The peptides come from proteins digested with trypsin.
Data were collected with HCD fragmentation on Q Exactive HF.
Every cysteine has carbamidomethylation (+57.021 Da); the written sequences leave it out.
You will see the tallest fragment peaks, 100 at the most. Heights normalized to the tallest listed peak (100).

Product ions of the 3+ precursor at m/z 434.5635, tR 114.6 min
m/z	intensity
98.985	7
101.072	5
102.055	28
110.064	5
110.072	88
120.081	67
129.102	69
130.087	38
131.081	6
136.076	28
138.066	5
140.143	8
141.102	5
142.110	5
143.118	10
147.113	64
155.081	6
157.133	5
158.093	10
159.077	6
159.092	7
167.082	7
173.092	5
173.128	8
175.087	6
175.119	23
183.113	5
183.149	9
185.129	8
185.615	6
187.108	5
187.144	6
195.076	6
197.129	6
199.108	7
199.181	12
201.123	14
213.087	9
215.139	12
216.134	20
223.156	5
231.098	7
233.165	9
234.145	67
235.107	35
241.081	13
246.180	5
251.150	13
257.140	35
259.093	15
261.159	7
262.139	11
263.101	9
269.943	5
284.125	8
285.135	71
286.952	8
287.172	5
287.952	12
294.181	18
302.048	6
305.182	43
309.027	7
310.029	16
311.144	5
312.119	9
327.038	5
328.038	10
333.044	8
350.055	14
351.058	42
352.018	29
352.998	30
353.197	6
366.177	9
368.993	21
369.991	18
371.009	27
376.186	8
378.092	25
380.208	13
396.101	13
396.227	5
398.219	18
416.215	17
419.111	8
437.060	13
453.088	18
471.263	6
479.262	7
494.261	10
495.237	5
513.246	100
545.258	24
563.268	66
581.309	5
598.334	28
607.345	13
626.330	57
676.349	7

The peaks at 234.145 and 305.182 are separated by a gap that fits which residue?
The difference is 71.037, which corresponds to alanine (A), residue mass 71.037.

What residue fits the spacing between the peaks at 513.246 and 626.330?
A difference of 113.084 is observed; it matches leucine or isoleucine (L/I), residue mass 113.084.

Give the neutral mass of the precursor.
The neutral mass is 1300.669 Da, from (m/z − 1.00728) × 3.

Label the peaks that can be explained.
| m/z | ion |
|---|---|
| 147.113 | y(1) |
| 234.145 | y(2) |
| 305.182 | y(3) |
| 563.268 | y(5) |
| 676.349 | y(6) |
| 285.135 | b(2) |
| 398.219 | b(3) |
| 513.246 | b(4) |
| 626.330 | b(5) |
| 129.102 | y(1)-H2O |
| 130.087 | y(1)-NH3 |
| 216.134 | y(2)-H2O |
| 287.172 | y(3)-H2O |
| 416.215 | y(4)-H2O |
| 545.258 | y(5)-H2O |
| 380.208 | b(3)-H2O |
| 495.237 | b(4)-H2O |
| 257.140 | a(2) |
| 598.334 | a(5) |
| 131.081 | int. AS-CO |
| 159.077 | int. AS |
| 231.098 | int. EE-CO |
| 233.165 | int. FI-CO |
| 241.081 | int. EE-H2O |
| 259.093 | int. EE |
| 261.159 | int. FI |
| 376.186 | int. FID |
| 102.055 | E immonium |
| 110.072 | H immonium |
| 120.081 | F immonium |

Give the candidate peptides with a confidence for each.
- HFIDLIEEASK, probability 0.99